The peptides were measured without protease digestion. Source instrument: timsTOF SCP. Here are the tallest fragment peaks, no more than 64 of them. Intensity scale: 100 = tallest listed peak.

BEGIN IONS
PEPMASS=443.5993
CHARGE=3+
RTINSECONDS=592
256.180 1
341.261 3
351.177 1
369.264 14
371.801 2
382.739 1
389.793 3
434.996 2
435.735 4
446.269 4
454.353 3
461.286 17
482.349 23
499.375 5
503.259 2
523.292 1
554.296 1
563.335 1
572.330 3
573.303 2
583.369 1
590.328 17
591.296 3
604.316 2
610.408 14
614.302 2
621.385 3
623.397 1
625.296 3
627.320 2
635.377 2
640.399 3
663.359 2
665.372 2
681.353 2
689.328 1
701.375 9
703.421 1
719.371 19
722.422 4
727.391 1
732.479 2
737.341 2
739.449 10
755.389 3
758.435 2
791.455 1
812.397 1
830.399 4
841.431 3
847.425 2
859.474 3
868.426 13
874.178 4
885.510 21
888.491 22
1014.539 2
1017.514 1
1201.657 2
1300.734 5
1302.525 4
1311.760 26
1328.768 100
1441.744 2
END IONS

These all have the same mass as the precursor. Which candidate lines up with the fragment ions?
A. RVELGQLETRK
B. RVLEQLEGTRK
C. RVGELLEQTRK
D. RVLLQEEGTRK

Which one? D, RVLLQEEGTRK.

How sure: almost certain, 99%
Annotated peaks: 461.286 is y4, 590.328 is y5, 719.371 is y6, 847.425 is y7, 256.180 is b2, 369.264 is b3, 482.349 is b4, 610.408 is b5, 739.449 is b6, 573.303 is y5-NH3, 830.399 is y7-NH3, 722.422 is b6-NH3, 454.353 is a4, 1328.768 is parent